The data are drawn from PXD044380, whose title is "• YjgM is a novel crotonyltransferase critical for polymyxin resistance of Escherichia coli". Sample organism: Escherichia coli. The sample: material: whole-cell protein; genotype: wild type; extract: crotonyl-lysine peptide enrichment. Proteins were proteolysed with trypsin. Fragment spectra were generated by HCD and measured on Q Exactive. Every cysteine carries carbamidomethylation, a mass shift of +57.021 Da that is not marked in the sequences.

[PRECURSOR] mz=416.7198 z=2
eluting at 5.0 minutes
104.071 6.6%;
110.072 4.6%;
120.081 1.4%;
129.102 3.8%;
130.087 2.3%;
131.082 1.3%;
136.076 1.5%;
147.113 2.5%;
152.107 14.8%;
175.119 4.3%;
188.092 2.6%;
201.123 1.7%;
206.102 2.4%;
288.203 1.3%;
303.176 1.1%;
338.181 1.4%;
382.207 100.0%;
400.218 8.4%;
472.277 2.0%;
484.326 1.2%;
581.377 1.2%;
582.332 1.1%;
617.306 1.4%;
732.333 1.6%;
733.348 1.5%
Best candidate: VSAK(cr)GM(ox)R
Probability: 0.60
Next best: none
Fragment annotation:
| m/z | ion |
|---|---|
| 175.119 | y1 |
| 582.332 | y5-CH4SO |